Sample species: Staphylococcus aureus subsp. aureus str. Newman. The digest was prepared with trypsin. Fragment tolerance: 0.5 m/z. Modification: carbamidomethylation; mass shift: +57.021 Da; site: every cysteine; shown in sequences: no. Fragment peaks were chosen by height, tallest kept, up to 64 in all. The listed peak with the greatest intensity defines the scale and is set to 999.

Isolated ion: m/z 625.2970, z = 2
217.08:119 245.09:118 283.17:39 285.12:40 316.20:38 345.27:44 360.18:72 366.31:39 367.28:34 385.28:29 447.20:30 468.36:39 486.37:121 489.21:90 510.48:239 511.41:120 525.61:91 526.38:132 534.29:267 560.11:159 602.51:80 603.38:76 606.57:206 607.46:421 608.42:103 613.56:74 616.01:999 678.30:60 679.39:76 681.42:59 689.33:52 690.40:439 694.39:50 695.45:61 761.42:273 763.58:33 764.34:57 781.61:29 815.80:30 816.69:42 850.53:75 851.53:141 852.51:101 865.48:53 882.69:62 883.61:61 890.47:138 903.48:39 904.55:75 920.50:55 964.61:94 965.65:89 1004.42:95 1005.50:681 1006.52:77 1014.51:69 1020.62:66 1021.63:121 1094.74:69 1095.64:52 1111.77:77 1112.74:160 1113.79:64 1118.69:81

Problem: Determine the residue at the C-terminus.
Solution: K, that is, lysine.

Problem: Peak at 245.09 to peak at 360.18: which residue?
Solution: Here the gap is 115.09, a match for aspartate (D) with its residue mass of 115.03.

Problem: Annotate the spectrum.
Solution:
217.08 a2
245.09 b2
360.18 b3
385.28 y3
468.36 y4-H2O
486.37 y4
489.21 b4
560.11 y10²⁺ or b5
616.01 parent-H2O²⁺
690.40 y6
761.42 y7
764.34 b7
865.48 b8
890.47 y8
1005.50 y9
1006.52 y9 M+1
1118.69 y10

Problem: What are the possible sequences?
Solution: {"MLDEAGFTETK[+8.0142]": "99%"}

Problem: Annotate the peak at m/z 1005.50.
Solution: That peak, m/z 1005.50, is y9: the last 9 residues (DEAGFTETK), charge 1+.

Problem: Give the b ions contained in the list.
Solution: b2, b3, b4, b7 and b8.

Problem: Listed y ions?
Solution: y3, y4, y6, y7, y8, y9 and y10.

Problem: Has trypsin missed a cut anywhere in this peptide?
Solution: No site was missed.